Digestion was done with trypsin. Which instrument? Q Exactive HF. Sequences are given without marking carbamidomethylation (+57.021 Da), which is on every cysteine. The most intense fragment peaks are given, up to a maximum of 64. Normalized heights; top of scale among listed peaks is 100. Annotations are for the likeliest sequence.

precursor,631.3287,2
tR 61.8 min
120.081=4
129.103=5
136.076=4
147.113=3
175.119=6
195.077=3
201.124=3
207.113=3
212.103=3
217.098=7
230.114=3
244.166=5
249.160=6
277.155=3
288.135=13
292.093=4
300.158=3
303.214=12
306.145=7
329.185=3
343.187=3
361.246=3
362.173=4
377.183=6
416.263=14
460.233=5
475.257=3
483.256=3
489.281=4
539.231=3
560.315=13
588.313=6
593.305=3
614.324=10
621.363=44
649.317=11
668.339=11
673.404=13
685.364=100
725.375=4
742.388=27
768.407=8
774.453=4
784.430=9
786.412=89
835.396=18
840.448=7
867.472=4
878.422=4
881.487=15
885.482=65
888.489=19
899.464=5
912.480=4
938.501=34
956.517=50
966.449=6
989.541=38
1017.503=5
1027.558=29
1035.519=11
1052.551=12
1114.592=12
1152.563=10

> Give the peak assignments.
y6 (685.364), y7 (786.412), y8 (885.482), y9 (956.517), y9-H2O (938.501), y10 (1027.558), y3 (416.263), b3-H2O (288.135), y11 (1114.592), y6-NH3 (668.339), y7-H2O (768.407), b3 (306.145), b2-H2O (217.098), b4 (377.183), y5 (588.313), y1 (175.119), immonium F (120.081), y8-H2O (867.472), int(SAA-H2O) (212.103), int(SAA) (230.114), a2 (207.113), y6++ (343.187), int(SAAV) (329.185), int(VT) (201.124)

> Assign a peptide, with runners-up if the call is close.
FSAAVTPGDQLR (90%)

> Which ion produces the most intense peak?
The m/z 685.364 peak is y6, meaning the last 6 residues (PGDQLR), charge 1+.

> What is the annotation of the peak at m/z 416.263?
At m/z 416.263 the ion is y3, which denotes the last 3 residues (QLR), charge 1+.